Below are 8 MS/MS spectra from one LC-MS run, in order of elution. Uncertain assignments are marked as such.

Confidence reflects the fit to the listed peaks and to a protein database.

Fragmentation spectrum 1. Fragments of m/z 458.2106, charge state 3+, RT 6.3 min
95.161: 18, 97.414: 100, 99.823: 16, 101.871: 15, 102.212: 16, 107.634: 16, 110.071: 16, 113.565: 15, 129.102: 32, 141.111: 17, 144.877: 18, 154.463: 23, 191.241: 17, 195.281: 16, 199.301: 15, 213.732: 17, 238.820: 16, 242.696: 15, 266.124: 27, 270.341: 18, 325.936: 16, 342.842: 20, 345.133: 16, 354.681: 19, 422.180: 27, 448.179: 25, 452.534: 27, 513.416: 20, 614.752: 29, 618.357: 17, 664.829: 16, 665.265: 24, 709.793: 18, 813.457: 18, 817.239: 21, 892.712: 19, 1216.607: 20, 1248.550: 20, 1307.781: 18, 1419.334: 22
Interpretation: KWQHQQDSC[+57.0215]R (very low, 30%)
Interpreted peaks:
y(3): 422.18
precursor-NH3(3+): 452.53
y(5): 665.27
b(5)(2+): 354.68
H immonium: 110.07

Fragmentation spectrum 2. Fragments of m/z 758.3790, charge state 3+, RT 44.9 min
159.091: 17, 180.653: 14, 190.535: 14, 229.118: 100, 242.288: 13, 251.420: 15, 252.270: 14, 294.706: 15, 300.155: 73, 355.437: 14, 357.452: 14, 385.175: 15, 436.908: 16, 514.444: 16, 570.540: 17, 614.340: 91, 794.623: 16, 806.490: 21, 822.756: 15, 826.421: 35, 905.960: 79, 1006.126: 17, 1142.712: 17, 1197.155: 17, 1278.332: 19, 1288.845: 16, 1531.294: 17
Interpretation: IN[+0.9840]AYPSVDLVMDKPN[+0.9840]GPVWR (fairly high, 85%)
Interpreted peaks:
b(2): 229.12
y(5): 614.34
y(16)(2+): 905.96
b(3): 300.16
y(7): 826.42
W immonium: 159.09

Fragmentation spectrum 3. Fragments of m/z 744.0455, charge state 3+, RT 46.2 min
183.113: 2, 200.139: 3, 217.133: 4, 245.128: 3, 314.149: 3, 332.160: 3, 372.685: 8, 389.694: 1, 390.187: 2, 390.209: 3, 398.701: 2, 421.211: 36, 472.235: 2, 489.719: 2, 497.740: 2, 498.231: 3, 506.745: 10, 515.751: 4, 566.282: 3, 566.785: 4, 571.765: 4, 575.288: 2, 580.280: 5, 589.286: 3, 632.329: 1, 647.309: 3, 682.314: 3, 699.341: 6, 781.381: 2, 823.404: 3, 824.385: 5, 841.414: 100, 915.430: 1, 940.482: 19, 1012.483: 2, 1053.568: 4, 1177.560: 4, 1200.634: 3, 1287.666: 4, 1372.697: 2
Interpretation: QVKN[+0.9840]NNPFSFLVPPQESQR (very low, 35%); else QVKNNN[+0.9840]PFSFLVPPQESQR (very low, 30%); else QVKNN[+0.9840]NPFSFLVPPQESQR (very low, 25%); else Q[+0.9840]VKNNNPFSFLVPPQESQR (very low, 5%)
The doubt is over which residue is modified.
Interpreted peaks under the best match:
y(7): 841.41
y(7)(2+): 421.21
y(8): 940.48
b(9)-H2O(2+): 506.75
y(6)(2+): 372.69
b(6): 699.34
b(10)-H2O(2+): 580.28
y(7)-NH3: 824.39
y(9): 1053.57
y(11): 1287.67
b(9)(2+): 515.75
internal PF-CO: 217.13
b(10): 1177.56
b(10)(2+): 589.29
internal PFS-H2O: 314.15
b(6)-NH3: 682.31
y(7)-H2O: 823.40
internal PFS: 332.16
y(10): 1200.63
a(2): 200.14
internal PF: 245.13
y(5): 647.31
y(3): 390.21
b(7)-NH3(2+): 390.19
b(9)-H2O: 1012.48
b(12)-NH3: 1372.70
b(8)(2+): 472.24
b(7)(2+): 398.70
b(7)-H2O(2+): 389.69

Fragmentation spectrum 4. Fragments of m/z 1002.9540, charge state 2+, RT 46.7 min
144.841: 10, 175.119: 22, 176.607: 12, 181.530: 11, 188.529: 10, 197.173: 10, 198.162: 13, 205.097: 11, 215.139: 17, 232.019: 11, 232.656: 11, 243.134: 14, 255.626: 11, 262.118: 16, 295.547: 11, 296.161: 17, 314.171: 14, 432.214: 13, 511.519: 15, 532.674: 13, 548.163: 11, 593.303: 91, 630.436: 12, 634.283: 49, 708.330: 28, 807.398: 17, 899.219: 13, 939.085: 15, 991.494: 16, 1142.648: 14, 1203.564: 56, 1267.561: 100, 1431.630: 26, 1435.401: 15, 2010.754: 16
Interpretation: ELAFNYPSEM[+15.9949]VN[+0.9840]GVFDR (fairly high, 90%)
Interpreted peaks:
y(11): 1267.56
y(5): 593.30
y(11)-CH4SO: 1203.56
y(11)(2+): 634.28
y(6): 708.33
y(1): 175.12
y(7): 807.40
a(2): 215.14
b(3)-H2O: 296.16
internal FN: 262.12
b(3): 314.17
b(2): 243.13

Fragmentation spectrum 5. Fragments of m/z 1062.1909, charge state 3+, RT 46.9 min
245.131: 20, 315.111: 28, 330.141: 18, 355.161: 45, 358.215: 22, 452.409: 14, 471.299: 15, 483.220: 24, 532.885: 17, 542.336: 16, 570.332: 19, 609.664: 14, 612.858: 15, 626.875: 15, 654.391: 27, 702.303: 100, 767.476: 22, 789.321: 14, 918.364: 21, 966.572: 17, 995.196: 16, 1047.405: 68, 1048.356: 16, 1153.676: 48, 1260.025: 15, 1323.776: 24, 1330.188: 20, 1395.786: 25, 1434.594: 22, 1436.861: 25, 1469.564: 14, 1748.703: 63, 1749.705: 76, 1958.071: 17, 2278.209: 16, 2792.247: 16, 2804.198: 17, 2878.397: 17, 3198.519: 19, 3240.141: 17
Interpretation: MIIIAQGKGALGVAIPGC[+57.0215]PETFEEPQEQSN (fairly high, 90%)
Interpreted peaks:
y(6): 702.30
y(15) iso1: 1749.71
y(15): 1748.70
b(12): 1153.68
internal EPQ: 355.16
internal PGC[+57.0215]: 315.11
b(15): 1436.86
b(14): 1323.78
internal PQEQ: 483.22
y(12): 1434.59
b(3): 358.22
b(2): 245.13
y(3)-H2O: 330.14
b(5): 542.34
b(13)(2+): 626.88
b(4): 471.30

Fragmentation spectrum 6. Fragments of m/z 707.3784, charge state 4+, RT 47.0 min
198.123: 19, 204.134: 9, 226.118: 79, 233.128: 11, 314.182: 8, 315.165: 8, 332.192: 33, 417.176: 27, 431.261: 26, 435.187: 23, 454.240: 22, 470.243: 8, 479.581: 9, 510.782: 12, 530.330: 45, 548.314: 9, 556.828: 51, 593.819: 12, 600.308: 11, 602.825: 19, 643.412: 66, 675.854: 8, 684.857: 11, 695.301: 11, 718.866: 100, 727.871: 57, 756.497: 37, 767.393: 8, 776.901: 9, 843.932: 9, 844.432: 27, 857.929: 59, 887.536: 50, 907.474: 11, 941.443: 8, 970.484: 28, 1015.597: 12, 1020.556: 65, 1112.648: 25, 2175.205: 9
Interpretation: TLNRN[+0.9840]GLHLPSYSPYPQMIIVVQGK (fairly high, 85%); else TLN[+0.9840]RNGLHLPSYSPYPQMIIVVQGK (very low, 10%)
The doubt is over which residue is modified.
Interpreted peaks under the best match:
b(13)-H2O(2+): 718.87
internal PQ: 226.12
y(6): 643.41
b(9): 1020.56
b(15)(2+): 857.93
b(13)(2+): 727.87
y(10)(2+): 556.83
y(8): 887.54
y(5): 530.33
y(7): 756.50
y(3): 332.19
b(17)(2+): 970.48
y(4): 431.26
y(10): 1112.65
internal PSYS: 435.19
b(8)(2+): 454.24
b(11)(2+): 602.83
internal PQ-CO: 198.12
b(11)-H2O(2+): 593.82
y(9): 1015.60
b(9)(2+): 510.78
internal PSYSPY: 695.30
b(5): 600.31
b(8): 907.47
y(2): 204.13
y(10)-NH3(2+): 548.31
y(3)-H2O: 314.18
internal PQMI: 470.24
y(3)-NH3: 315.17
b(14)-H2O(2+): 767.39

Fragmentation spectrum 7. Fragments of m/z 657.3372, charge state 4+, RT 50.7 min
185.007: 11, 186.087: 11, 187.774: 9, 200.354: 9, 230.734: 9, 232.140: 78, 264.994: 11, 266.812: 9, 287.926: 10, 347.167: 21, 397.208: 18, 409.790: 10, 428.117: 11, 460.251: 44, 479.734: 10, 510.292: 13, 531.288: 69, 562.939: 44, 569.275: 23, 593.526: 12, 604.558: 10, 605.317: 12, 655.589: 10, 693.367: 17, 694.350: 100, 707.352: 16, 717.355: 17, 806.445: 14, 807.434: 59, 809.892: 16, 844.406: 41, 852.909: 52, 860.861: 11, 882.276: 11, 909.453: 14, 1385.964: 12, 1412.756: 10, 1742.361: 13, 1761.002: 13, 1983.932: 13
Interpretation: KNAM[+15.9949]FVPHYTLNANSIIYALN[+0.9840]GR isolated at M+2 (medium, 70%)
Interpreted peaks:
y(6): 694.35
y(2): 232.14
y(5): 531.29
y(7): 807.43
b(15)(2+): 852.91
y(4): 460.25
y(3): 347.17
b(6): 707.35
b(16)(2+): 909.45
internal NA: 186.09

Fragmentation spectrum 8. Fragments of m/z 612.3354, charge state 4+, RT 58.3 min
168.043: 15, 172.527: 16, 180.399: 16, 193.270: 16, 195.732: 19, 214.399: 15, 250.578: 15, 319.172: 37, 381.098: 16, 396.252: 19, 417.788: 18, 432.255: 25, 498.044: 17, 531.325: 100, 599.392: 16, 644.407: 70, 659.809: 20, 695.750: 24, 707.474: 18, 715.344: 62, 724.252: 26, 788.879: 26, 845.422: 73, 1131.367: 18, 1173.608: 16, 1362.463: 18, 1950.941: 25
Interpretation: PNTLFLPHHADADFLLLVLSGR (fairly high, 90%)
Interpreted peaks:
y(5): 531.33
b(15)(2+): 845.42
y(6): 644.41
b(13)(2+): 715.34
y(3): 319.17
b(14)(2+): 788.88
y(4): 432.26

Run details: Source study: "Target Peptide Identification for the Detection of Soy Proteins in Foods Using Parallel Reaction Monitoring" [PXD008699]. Biological source: Glycine max. Recorded for this sample: material: seed (soy ingredient); extract: Tris-HCl urea DTT PVPP buffer, tryptic digest. The proteins had been digested by trypsin. Mass spectrometer: Q Exactive. Fragmentation method: HCD.